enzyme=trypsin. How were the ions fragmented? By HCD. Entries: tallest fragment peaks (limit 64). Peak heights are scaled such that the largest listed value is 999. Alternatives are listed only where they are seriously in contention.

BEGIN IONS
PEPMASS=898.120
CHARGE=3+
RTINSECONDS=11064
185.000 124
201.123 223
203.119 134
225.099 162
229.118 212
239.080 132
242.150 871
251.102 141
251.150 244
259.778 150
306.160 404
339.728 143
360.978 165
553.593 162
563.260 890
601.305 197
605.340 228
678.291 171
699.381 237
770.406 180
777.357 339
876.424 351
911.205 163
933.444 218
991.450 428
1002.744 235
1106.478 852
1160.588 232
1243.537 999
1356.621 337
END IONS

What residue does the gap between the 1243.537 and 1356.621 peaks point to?
Observed 113.084, residue mass 113.084, matched to leucine or isoleucine (L/I).

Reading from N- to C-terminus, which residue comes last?
Arginine, symbol R.

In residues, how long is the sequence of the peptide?
It contains 25 residues.

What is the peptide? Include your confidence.
GAIMVELLHSATLIHDDVVDGAEMR
Confidence in the match: 99%

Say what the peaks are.
int(VE-28) (201.123), int(HS) (225.099), int(VE) (229.118), b3 (242.150), int(LH) (251.150), y2 (306.160), y5 (563.260), b6 (601.305), y6 (678.291), y7 (777.357), y8 (876.424), y17^2 (933.444), y9 (991.450), y10 (1106.478), y21^2 (1160.588), y11 (1243.537), y12 (1356.621)

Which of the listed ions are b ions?
b3 and b6.

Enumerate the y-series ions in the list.
y2, y5, y6, y7, y8, y9, y10, y11, y12, y17 and y21.